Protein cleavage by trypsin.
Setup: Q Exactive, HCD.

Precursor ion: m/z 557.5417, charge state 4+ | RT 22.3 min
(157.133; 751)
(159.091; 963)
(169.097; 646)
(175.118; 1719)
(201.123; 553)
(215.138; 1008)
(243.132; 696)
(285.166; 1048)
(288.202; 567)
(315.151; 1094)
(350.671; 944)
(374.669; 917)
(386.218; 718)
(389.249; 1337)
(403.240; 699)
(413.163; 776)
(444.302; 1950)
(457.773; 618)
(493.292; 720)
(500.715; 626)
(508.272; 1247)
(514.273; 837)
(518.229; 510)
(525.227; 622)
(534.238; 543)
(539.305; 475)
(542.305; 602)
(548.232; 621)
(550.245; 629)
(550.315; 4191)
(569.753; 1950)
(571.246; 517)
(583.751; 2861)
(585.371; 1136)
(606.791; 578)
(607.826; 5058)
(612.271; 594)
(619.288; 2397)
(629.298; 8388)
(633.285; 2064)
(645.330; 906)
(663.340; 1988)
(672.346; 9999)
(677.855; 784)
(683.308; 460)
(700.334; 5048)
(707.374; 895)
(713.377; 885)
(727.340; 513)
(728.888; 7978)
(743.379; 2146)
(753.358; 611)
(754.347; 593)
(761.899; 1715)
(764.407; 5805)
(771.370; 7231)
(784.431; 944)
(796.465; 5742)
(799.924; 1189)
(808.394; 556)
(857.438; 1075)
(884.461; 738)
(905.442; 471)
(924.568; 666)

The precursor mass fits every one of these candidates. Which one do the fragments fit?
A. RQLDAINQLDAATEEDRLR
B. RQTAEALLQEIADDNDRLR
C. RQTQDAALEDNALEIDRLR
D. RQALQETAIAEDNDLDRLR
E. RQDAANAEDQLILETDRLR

RQTQDAALEDNALEIDRLR, choice C.

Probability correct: 99%
Explained peaks: 175.118 -> y1, 288.202 -> y2, 444.302 -> y3, 457.773 -> y7 2+, 493.292 -> y8 2+, 550.315 -> y9 2+, 607.826 -> y10 2+, 672.346 -> y11 2+, 728.888 -> y12 2+, 764.407 -> y13 2+, 799.924 -> y14 2+, 857.438 -> y15 2+, 285.166 -> b2, 386.218 -> b3, 514.273 -> b4, 629.298 -> b5, 315.151 -> b5 2+, 700.334 -> b6, 350.671 -> b6 2+, 771.370 -> b7, 884.461 -> b8, 542.305 -> y4-NH3, 784.431 -> y6-NH3, 663.340 -> y11-H2O 2+, 612.271 -> b5-NH3, 683.308 -> b6-NH3, 753.358 -> b7-H2O, 754.347 -> b7-NH3, 743.379 -> a7, 215.138 -> internal-LE-CO, 243.132 -> internal-LE